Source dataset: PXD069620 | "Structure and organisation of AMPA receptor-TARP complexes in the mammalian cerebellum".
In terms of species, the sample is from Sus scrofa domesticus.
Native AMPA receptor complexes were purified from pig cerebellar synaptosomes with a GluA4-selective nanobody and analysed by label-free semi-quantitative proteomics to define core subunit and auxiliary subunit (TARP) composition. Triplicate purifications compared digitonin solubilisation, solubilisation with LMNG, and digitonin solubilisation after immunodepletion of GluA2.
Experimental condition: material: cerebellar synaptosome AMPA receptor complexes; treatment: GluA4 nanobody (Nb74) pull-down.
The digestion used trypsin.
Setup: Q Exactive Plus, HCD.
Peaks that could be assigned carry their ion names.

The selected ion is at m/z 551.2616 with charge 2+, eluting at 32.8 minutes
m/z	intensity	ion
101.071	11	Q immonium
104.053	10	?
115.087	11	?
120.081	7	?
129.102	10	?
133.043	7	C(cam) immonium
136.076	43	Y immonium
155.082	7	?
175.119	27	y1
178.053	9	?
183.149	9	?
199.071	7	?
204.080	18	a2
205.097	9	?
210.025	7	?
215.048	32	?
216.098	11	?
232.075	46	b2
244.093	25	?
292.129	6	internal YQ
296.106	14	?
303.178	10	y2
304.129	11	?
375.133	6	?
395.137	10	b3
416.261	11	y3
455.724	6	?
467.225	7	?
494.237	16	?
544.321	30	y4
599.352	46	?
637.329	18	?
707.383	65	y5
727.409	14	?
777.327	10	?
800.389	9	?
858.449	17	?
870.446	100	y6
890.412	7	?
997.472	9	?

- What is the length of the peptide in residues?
  8 residues.

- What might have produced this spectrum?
  AC(+57.02)YYQIQR (confidence 0.99)

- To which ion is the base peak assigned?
  At m/z 870.446: y6, corresponding to the last 6 residues (YYQIQR), charge 1+.

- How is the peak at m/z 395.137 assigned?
  m/z 395.137 is assigned as b3, that is, the first 3 residues (ACY), charge 1+.

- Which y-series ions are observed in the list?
  y1, y2, y3, y4, y5 and y6.

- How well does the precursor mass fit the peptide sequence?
  The m/z calculates to 551.2609, so the error is +1.2 ppm.